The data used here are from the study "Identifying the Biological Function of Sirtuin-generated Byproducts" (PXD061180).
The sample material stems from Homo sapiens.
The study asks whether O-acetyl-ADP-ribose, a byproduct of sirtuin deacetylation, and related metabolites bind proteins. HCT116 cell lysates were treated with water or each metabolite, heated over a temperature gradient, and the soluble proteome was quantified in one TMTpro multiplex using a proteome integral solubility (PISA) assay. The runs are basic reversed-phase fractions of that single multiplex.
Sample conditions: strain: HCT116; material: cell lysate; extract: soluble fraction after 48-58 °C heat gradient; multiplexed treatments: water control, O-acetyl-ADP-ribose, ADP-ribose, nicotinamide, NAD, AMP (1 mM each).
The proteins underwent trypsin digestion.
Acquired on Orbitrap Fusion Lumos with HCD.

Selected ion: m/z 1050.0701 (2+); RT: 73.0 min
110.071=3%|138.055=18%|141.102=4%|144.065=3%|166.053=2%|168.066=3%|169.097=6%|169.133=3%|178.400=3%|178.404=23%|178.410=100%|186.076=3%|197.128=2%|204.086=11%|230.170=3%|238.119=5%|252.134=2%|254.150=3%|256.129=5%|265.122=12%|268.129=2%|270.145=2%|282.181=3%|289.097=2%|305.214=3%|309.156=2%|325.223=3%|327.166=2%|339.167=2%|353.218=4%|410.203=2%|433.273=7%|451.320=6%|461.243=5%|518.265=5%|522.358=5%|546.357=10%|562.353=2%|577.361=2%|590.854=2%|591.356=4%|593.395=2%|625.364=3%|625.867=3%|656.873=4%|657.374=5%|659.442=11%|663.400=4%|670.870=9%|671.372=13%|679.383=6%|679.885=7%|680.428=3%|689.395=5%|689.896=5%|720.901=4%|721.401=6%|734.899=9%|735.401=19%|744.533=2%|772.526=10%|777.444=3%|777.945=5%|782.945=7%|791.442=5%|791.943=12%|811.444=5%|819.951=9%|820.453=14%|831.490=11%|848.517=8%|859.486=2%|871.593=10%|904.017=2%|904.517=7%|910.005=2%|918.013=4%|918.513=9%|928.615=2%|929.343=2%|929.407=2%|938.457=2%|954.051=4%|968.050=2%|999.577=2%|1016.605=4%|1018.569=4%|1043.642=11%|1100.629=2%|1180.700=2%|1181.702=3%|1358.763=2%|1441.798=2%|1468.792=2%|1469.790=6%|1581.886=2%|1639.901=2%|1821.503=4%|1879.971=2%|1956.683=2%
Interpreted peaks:
mz,ion
110.071,immonium H
166.053,y1
254.150,int GPV
265.122,y2
305.214,cleaved tag
353.218,int GPVV
433.273,b1
461.243,y4
518.265,y5
546.357,b2
590.854,b8^2
659.442,b3
670.870,b9^2
671.372,b9^2 M+1
734.899,b10^2
744.533,a4
772.526,b4
791.442,b11^2
811.444,b12-17^2
819.951,b12^2
820.453,b12^2 M+1
871.593,b5
918.013,b14^2
928.615,b6
1043.642,b7
1180.700,b8
1181.702,b8 M+1
1468.792,b10
1581.886,b11
Best match: (tmtpro)-QLILVGDHC(cam)QLGPVVM(ox) (prob. 0.99)
Modifications: a TMTpro tag on the N-terminus, carbamidomethylation on C9 and oxidation on M16
Elemental formula: C86[13C]7H156N22[15N]2O26S2
Calculated mass: 2098.1240 Da
Precursor error: +0.8 ppm
Explained intensity: 30%
Bonds covered: 14 of 15
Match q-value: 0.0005
Measured neutral mass: 2098.126 Da
Residues the ladder does not order: P13-V14